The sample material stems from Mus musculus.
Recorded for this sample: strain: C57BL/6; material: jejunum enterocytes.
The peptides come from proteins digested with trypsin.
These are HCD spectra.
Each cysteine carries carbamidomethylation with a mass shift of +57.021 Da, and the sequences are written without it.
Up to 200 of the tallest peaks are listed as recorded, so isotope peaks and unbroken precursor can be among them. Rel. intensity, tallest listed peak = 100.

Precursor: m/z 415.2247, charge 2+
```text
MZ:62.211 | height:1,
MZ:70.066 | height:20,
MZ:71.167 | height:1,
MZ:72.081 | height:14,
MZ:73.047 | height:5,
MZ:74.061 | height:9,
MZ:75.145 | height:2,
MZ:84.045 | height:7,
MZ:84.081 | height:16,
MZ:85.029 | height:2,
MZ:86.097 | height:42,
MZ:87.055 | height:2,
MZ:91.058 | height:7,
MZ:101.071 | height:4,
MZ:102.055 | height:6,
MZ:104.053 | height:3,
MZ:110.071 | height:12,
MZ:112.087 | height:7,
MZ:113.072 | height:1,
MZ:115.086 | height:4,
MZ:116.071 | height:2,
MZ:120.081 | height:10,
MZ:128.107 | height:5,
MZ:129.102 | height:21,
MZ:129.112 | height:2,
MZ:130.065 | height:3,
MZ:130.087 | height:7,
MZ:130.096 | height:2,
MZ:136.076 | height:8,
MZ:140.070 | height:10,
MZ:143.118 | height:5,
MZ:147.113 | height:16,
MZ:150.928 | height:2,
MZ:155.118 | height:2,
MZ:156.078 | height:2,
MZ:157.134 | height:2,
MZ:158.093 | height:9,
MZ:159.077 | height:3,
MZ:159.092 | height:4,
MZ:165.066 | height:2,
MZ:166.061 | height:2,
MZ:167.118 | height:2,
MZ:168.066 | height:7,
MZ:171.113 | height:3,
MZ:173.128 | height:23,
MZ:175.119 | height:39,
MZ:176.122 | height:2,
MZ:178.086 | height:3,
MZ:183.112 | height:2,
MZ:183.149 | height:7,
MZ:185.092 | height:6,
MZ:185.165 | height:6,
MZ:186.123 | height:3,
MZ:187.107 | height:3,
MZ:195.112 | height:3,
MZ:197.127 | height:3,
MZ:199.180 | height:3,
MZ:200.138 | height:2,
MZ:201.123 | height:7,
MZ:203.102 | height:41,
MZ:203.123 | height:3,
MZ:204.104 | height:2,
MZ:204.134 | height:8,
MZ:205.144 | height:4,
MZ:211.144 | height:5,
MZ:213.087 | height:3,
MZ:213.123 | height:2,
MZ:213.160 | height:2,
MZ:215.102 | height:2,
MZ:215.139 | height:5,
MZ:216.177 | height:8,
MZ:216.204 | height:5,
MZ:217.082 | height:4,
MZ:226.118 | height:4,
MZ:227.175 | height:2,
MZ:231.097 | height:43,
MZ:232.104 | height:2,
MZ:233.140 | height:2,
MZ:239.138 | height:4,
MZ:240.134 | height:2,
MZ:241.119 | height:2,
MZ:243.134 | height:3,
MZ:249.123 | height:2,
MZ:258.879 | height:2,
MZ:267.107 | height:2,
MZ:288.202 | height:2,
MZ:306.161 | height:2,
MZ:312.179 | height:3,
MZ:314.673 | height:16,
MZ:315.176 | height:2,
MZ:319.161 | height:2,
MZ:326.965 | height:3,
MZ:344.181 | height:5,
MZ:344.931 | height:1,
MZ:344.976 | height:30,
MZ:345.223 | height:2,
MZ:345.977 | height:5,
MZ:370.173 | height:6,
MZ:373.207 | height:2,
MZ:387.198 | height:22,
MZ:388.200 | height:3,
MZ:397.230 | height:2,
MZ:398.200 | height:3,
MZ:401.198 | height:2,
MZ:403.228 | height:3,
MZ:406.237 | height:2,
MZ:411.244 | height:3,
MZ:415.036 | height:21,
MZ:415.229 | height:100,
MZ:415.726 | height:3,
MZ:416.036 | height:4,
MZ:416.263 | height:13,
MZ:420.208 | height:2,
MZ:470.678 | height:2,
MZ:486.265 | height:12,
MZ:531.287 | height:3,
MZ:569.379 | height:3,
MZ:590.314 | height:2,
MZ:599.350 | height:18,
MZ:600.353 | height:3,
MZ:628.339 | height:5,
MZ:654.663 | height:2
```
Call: TEIVPDR [0.80]
Neutral mass: 828.435 Da
Matched peaks:
mz,ion
70.066,Imm-P
72.081,Imm-V
74.061,a1
84.045,Imm-E-H2O
86.097,Imm-L/I
102.055,Imm-E
112.087,Imm-R-NH3
129.112,Imm-R
158.093,y1-NH3
175.119,y1
176.122,y1 isotope
203.102,a2
204.104,a2 isotope
213.087,b2-H2O
231.097,b2
344.181,b3
370.173,y3-NH3
387.198,y3
388.200,y3 isotope
486.265,y4
599.350,y5
600.353,y5 isotope